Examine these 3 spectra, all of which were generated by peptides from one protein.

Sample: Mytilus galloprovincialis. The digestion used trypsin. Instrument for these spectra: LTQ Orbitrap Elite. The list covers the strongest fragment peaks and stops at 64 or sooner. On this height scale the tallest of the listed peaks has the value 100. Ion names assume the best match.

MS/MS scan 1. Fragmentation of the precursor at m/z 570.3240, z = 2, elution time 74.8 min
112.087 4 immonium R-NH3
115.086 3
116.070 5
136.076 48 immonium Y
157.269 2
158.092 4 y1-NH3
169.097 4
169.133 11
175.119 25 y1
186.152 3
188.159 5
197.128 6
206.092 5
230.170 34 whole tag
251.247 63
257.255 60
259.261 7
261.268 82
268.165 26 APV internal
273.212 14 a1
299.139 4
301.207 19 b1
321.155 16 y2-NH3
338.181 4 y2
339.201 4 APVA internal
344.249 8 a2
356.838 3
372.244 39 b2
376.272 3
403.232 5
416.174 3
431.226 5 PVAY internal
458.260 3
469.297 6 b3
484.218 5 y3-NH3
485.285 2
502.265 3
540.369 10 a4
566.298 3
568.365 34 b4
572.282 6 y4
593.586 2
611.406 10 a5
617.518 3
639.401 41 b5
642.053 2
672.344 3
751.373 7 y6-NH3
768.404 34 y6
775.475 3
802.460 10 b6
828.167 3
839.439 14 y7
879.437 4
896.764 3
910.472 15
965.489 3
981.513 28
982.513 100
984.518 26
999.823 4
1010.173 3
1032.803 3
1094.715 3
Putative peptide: [TMT6plex]-AAPVAYYR
Certainty: secure, 99%

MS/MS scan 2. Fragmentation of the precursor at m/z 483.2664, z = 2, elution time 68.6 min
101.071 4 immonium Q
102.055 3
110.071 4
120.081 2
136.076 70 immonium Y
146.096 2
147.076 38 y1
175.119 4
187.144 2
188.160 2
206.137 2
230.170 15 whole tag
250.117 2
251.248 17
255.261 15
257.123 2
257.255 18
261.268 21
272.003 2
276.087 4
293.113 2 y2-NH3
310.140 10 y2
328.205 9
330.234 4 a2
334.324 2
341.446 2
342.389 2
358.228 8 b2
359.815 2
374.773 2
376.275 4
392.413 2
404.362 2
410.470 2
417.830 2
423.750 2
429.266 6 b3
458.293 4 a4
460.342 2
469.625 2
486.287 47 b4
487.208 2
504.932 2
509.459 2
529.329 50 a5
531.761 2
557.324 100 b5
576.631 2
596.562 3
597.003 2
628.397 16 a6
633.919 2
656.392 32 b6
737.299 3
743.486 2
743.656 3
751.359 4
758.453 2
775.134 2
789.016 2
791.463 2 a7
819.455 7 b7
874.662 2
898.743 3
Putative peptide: [TMT6plex]-GAAGAVYQ
Certainty: secure, 98%

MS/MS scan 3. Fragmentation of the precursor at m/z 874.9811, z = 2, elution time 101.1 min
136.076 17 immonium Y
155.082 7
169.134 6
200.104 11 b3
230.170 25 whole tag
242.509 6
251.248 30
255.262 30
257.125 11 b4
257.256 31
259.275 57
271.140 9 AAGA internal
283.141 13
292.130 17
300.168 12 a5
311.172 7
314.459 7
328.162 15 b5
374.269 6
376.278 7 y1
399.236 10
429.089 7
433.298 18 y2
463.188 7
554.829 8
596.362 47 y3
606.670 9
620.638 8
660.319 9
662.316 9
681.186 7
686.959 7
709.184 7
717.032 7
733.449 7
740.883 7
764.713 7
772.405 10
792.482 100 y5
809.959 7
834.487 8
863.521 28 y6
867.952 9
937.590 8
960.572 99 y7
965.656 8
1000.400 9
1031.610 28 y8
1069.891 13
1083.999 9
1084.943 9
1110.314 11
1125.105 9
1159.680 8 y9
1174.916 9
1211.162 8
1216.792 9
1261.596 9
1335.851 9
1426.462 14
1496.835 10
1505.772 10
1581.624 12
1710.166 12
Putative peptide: GAAGAVYQAPAPVYGK[TMT6plex]
Certainty: secure, 99%

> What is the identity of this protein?
Collagen, type IV, alpha (MGAL_10B056450, A0A8B6EZ83).

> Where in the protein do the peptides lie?
AAPVAYYR (73-80), GAAGAVYQ (264-271), GAAGAVYQAPAPVYGK (264-279).

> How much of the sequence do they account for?
Of 292 residues, they cover 24 (8%).